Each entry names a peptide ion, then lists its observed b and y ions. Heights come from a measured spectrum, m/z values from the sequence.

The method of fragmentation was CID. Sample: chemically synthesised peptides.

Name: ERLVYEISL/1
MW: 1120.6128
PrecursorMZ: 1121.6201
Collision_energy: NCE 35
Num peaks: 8
399.2350 2 b3
498.3035 3 b4
624.3239 2 y5
661.3668 16 b5
790.4094 51 b6
903.4935 15 b7
990.5255 35 b8
992.5775 100 y8

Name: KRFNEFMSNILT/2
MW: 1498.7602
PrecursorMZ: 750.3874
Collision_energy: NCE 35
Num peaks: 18
285.2033 2 b2
477.2367 3 b7++
520.7527 2 b8++
546.3147 4 b4
547.3086 3 y5
577.7742 18 b9++
634.3162 68 b10++
675.3573 10 b5
686.3399 2 y11++
690.8583 100 b11++
822.4257 10 b6
825.4175 3 y7
953.4662 17 b7
954.4601 8 y8
1040.4982 4 b8
1154.5411 6 b9
1267.6252 9 b10
1371.6726 3 y11

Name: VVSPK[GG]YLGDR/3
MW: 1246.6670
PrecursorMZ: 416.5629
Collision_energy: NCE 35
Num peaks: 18
175.1190 1 y1
199.1441 17 b2
230.6293 3 y4++
286.1761 7 b3
290.1459 1 y2
312.1610 3 y5++
313.1870 3 b5++
347.1674 23 y3
394.7187 4 b6++
433.2299 3 y6++
451.2607 5 b7++
460.2514 8 y4
481.7563 11 y7++
525.2723 100 y8++
574.8066 5 y9++
623.3148 5 y5
625.3668 1 b5
788.4301 1 b6